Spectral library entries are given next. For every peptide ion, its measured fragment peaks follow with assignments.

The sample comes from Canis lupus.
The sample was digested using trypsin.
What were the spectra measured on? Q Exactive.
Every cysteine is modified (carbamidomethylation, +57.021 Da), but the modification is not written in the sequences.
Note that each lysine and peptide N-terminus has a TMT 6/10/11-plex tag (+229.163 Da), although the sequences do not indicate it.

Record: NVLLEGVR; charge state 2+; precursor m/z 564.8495
101.071 <1041>
102.055 <1349> <imm. E>
110.071 <5804>
112.087 <3486> <imm. R-NH3>
113.071 <500>
115.086 <1602>
116.070 <1160>
120.081 <2251>
133.043 <861>
136.076 <3389>
142.098 <453>
143.118 <538>
155.081 <475>
157.097 <828>
157.109 <386> <y1-H2O>
158.092 <2428> <y1-NH3>
159.092 <433>
169.134 <515>
171.076 <385>
171.113 <1012>
173.149 <776>
175.119 <7837> <y1>
175.156 <769>
181.097 <536>
186.153 <829>
187.071 <377>
188.159 <751>
197.128 <394>
199.107 <640>
213.087 <762>
215.139 <381>
226.119 <424>
229.119 <411>
230.170 <10000> <intact tag>
243.135 <447>
248.180 <2559>
249.665 <374>
250.136 <559>
257.160 <564> <y2-NH3>
263.664 <493>
273.212 <738>
278.687 <465>
287.192 <441>
301.208 <1963>
301.244 <497>
314.182 <1038> <y3-NH3>
316.218 <713> <a1>
317.204 <399>
329.238 <1138>
331.209 <4874> <y3>
344.213 <3127> <b1>
376.276 <3807>
390.202 <393>
400.276 <685>
415.288 <2022> <a2>
416.272 <863>
417.273 <1351>
427.262 <431>
428.306 <864>
433.298 <561>
443.282 <3371> <b2>
445.259 <1058>
447.312 <409>
473.330 <664>
475.344 <666>
487.307 <785>
498.321 <401>
505.318 <414>
520.329 <391>
526.318 <2428>
533.851 <454>
534.352 <457>
536.349 <834>
540.304 <372>
546.343 <399>
555.849 <484> <precursor-H2O++>
556.367 <4968> <b3>
573.333 <598> <y5>
580.334 <403>
586.274 <988>
608.322 <804>
625.392 <706>
669.450 <2669> <b4>
684.406 <494>
686.421 <1116> <y6>
694.412 <466>
712.419 <424>
768.452 <1036>
785.485 <1058> <y7>
798.493 <2030> <b5>
855.514 <2686> <b6>
882.502 <695>
899.533 <1026>
938.571 <401>
954.563 <650>
955.602 <704>
956.564 <413>
970.571 <1036>
971.571 <3405>
972.570 <3854>
Reliability: 99%

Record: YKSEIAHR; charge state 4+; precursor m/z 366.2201
102.055 <2607> <imm. E>
110.071 <3716> <imm. H>
112.087 <581> <imm. R-NH3>
115.144 <267>
116.070 <520>
136.076 <822> <imm. Y>
156.077 <418>
156.593 <2247> <y2++>
157.108 <470> <y1-H2O>
157.125 <920>
158.092 <976> <y1-NH3>
175.119 <6699> <y1>
176.159 <354>
180.088 <345>
181.109 <424> <internal-AH-CO>
183.123 <1254>
192.076 <518>
192.111 <983> <y3++>
197.129 <261>
199.071 <284>
209.103 <1328> <internal-AH>
230.170 <4167> <intact tag>
248.181 <812>
248.654 <274> <y4++>
252.146 <462>
277.142 <533>
294.168 <402> <y2-H2O>
295.152 <634> <y2-NH3>
312.178 <3596> <y2>
361.751 <2009>
371.239 <309>
375.248 <345>
375.749 <3809> <b2++>
383.215 <6499> <y3>
393.233 <803> <b1>
405.269 <2766>
410.260 <3354> <b3-H2O++>
418.766 <388>
419.266 <4260> <b3++>
460.784 <336>
469.287 <771>
469.789 <7144>
474.780 <547> <b4-H2O++>
483.285 <984>
483.787 <10000> <b4++>
496.300 <1359> <y4>
526.332 <452>
540.333 <598> <b5++>
576.364 <324>
593.363 <326>
781.448 <514>
808.442 <386>
810.433 <353>
Reliability: 99%

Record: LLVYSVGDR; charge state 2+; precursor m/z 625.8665
100.112 <865>
101.071 <601>
102.055 <618>
110.071 <3104>
112.087 <800> <imm. R-NH3>
115.086 <526>
116.070 <554>
120.081 <2699>
133.043 <347>
136.076 <4373> <imm. Y>
136.086 <232>
158.093 <966> <y1-NH3>
159.091 <815>
159.113 <210>
171.113 <238>
173.128 <312>
173.149 <681>
175.119 <5871> <y1>
175.156 <478>
181.097 <212>
183.113 <265>
185.129 <200>
185.164 <308>
186.153 <373>
188.159 <814>
201.123 <377>
212.102 <202>
213.159 <226>
227.176 <198>
229.167 <206>
230.170 <10000> <intact tag>
239.094 <207>
240.097 <229>
247.197 <317>
248.180 <2393>
255.108 <240>
273.119 <436> <y2-NH3>
294.189 <493>
301.244 <375>
315.260 <1561> <a1>
329.239 <475>
330.140 <882> <y3-NH3>
331.216 <364>
343.254 <2791> <b1>
346.180 <239>
347.168 <263> <y3>
376.275 <3333>
386.261 <274>
393.234 <433>
416.269 <217>
428.341 <239> <a2>
429.209 <375> <y4-NH3>
430.287 <206>
446.236 <318> <y4>
447.313 <512>
456.338 <1824> <b2>
464.271 <366>
473.332 <856>
475.341 <412>
490.317 <629>
494.279 <507>
523.256 <236>
524.275 <267>
533.265 <306> <y5>
535.309 <260>
544.364 <380>
545.768 <244>
555.407 <1711> <b3>
558.775 <307>
564.353 <376>
586.352 <256>
587.373 <1782>
616.870 <561> <precursor-H2O++>
622.334 <260>
641.347 <461>
688.421 <341>
691.360 <458>
696.335 <702> <y6>
709.371 <1113>
718.474 <708> <b4>
729.423 <214>
787.489 <392> <b5-H2O>
795.401 <896> <y7>
796.395 <317>
805.498 <599> <b5>
844.443 <253>
858.498 <214>
862.474 <211>
872.432 <694>
890.458 <424>
908.483 <1182> <y8>
985.514 <312>
1021.574 <604>
1054.540 <226>
1055.538 <294>
1076.615 <875> <b8>
1078.599 <390>
1092.607 <1224>
1094.608 <1689>
1095.615 <1969>
Reliability: 99%

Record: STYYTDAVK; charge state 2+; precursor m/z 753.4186
101.071 <200>
104.053 <199>
110.071 <730>
120.081 <473>
133.044 <391>
136.076 <1323> <imm. Y>
156.123 <207>
157.133 <240>
166.086 <275>
173.150 <1073>
175.119 <443>
175.156 <792>
183.113 <229>
184.097 <486>
186.153 <525>
188.160 <1028>
219.113 <264>
229.119 <322>
229.166 <374>
230.171 <10000> <intact tag>
237.123 <213> <internal-TY-CO>
247.108 <206> <internal-TY-H2O>
247.130 <254>
248.181 <635>
265.119 <208> <internal-TY>
286.140 <395> <internal-DAV>
289.162 <458>
289.208 <1057> <a1>
317.203 <2251> <b1>
343.162 <255>
362.135 <1591>
367.229 <504>
374.224 <237>
376.276 <5182> <y1>
390.255 <829> <a2>
400.237 <389> <b2-H2O>
418.250 <2073> <b2>
426.198 <309>
451.785 <298>
473.258 <288>
475.344 <1429> <y2>
487.293 <302>
509.299 <722>
537.290 <309>
539.278 <563>
546.381 <4585> <y3>
553.318 <1124> <a3>
556.298 <203>
560.394 <304>
563.305 <259> <b3-H2O>
574.305 <924>
581.314 <2126> <b3>
596.353 <230>
602.286 <809>
624.351 <563>
645.376 <255>
661.412 <1102> <y4>
673.375 <1126>
716.384 <655>
724.417 <258>
731.405 <749>
735.397 <236>
744.388 <1776>
744.914 <769>
762.457 <1354> <y5>
765.446 <214>
786.459 <841>
817.437 <205>
825.378 <203>
826.383 <222>
845.423 <568> <b5>
860.450 <208>
861.463 <211>
914.519 <565>
925.522 <1060> <y6>
940.406 <224>
941.413 <249>
942.433 <328>
958.457 <226>
959.458 <262>
960.452 <3850> <b6>
1012.459 <200>
1028.562 <346>
1029.536 <211>
1031.488 <1595> <b7>
1050.530 <400>
1051.531 <558>
1088.582 <921> <y7>
1102.563 <201> <a8>
1130.559 <1130> <b8>
1148.574 <316>
1189.634 <593> <y8>
1276.662 <628>
1331.703 <390>
1333.688 <217>
1346.695 <208>
1347.695 <844>
1348.698 <1639>
1349.700 <2701>
1350.706 <2732>
Reliability: 99%